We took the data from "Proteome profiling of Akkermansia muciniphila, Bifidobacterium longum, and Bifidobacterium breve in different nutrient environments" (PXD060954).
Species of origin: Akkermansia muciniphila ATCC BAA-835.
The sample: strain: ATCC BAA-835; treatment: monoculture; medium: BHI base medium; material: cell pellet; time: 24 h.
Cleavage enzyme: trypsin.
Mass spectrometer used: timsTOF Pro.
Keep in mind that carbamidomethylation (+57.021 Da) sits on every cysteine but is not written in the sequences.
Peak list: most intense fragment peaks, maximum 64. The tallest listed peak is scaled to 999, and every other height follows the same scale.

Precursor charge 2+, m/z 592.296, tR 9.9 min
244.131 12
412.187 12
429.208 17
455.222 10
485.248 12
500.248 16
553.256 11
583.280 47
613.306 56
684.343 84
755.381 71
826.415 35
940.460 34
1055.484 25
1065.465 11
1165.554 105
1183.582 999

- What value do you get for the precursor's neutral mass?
  The neutral mass is 1182.577 Da, from (m/z − 1.00728) × 2.

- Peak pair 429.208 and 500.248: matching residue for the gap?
  The gap amounts to 71.040; the matching residue is alanine (A) at residue mass 71.037.

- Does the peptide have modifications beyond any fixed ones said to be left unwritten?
  No, none to report.

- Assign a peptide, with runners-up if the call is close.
  - KDNAAAGAFYR	secure

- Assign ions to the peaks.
  b2	244.131
b4	429.208
y3	485.248
b5	500.248
y5	613.306
y6	684.343
y7	755.381
y8	826.415
y9	940.460
y10	1055.484
p	1183.582

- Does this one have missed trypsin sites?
  Yes; the enzyme missed 1, after K1.

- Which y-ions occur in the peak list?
  y3, y5, y6, y7, y8, y9 and y10.

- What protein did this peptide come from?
  Ancillary SecYEG translocon subunit/Cell division coordinator CpoB TPR domain-containing protein (Amuc_1056, B2UQZ7), residues 195 to 205.

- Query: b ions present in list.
  b2, b4 and b5.